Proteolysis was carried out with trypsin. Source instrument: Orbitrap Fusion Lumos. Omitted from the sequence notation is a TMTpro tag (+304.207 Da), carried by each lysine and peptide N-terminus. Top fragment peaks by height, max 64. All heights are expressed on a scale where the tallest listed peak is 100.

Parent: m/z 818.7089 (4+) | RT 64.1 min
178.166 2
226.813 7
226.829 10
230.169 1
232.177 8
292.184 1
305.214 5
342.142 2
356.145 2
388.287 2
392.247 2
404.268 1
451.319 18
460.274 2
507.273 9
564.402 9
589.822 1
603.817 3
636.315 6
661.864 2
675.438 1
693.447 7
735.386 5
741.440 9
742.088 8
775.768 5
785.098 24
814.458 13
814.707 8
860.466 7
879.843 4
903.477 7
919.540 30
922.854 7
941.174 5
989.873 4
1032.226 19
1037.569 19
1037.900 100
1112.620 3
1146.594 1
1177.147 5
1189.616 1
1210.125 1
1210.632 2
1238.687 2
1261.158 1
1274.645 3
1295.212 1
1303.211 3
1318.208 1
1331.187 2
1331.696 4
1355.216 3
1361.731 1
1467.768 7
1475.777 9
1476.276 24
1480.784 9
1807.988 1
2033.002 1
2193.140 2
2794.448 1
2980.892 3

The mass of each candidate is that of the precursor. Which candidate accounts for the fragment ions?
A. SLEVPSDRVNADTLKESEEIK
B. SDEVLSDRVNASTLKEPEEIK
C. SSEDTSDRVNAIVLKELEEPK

The answer is B. Matches among the b and y ions: 7 for A, 18 for B and 9 for C.

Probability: 99%
Fragment assignments: 305.214 -> whole tag; 356.145 -> internal-EPE; 392.247 -> b1; 451.319 -> y1; 460.274 -> y5²⁺; 507.273 -> b2; 564.402 -> y2; 603.817 -> b8²⁺; 636.315 -> b3; 675.438 -> y3-H2O; 693.447 -> y3; 735.386 -> b4; 741.440 -> y14³⁺; 742.088 -> b15³⁺; 785.098 -> b16³⁺; 814.458 -> p-NH3⁴⁺; 814.707 -> p-NH3⁴⁺ 13C; 860.466 -> b18³⁺; 903.477 -> b19³⁺; 919.540 -> y5; 941.174 -> b20³⁺; 1112.620 -> b15²⁺; 1177.147 -> b16²⁺